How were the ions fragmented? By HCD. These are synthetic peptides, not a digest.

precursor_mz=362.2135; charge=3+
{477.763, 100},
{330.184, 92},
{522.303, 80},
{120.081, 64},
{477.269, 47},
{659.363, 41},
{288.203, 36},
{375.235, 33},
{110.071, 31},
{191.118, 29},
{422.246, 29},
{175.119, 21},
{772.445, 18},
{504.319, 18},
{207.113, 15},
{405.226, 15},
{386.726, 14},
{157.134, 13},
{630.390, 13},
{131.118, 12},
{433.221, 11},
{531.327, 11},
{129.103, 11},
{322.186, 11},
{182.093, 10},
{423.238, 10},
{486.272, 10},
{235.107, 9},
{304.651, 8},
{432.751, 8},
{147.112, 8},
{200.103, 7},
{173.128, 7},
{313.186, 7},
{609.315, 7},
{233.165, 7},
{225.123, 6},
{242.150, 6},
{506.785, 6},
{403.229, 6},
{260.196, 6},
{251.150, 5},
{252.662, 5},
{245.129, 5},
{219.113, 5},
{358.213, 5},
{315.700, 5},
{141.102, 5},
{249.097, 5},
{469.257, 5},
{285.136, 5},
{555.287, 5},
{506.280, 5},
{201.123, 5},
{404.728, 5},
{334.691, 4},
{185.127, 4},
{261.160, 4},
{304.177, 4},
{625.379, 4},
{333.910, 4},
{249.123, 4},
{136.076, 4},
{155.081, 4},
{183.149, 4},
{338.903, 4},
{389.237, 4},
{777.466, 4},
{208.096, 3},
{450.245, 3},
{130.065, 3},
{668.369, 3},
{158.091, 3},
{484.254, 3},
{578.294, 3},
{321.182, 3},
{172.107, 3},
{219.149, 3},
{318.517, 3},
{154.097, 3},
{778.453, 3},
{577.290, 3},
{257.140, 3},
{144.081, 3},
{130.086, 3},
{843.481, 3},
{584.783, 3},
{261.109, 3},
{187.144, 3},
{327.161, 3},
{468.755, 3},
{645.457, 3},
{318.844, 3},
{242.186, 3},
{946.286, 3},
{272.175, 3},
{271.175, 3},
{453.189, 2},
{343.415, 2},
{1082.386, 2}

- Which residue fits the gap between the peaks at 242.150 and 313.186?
  Observed 71.036, residue mass 71.037, matched to alanine (A).

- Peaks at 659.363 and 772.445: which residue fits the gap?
  Measured gap 113.082 versus residue mass 113.084: a match to leucine or isoleucine (L/I).

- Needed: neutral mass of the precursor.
  1083.619 Da, the result of (m/z minus 1.00728) times 3.

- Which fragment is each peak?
  m/z 110.07: imm. H
m/z 120.08: imm. F
m/z 157.13: int AL-CO
m/z 158.09: y1-NH3+
m/z 172.11: int QA-CO
m/z 173.13: int SL-CO
m/z 175.12: y1+
m/z 185.13: int AL
m/z 200.10: int QA
m/z 201.12: int SL
m/z 207.11: int FS-CO
m/z 225.12: b2-NH3+
m/z 235.11: int FS
m/z 242.15: b2+
m/z 251.15: int LH
m/z 257.14: int HF-CO
m/z 271.18: y2-NH3+
m/z 285.14: int HF
m/z 288.20: y2+
m/z 313.19: b3+
m/z 321.18: y5-H2O++
m/z 322.19: int ALH
m/z 330.18: y5++
m/z 375.24: y3+
m/z 386.73: y6++
m/z 422.25: y7++
m/z 450.25: int QALH
m/z 469.26: int ALHF
m/z 477.27: y8-H2O++
m/z 477.76: y8-NH3++
m/z 486.27: y8++
m/z 522.30: y4+
m/z 659.36: y5+
m/z 772.45: y6+
m/z 843.48: y7+

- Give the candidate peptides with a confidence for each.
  {"IQALHFSLR": "confident, 99%"}
Probable co-eluting peptide: AFSFVKDLR [z=3] - b2+ 219.11, y3+ 403.23, y4+ 531.33, y5+ 630.39, y6+ 777.47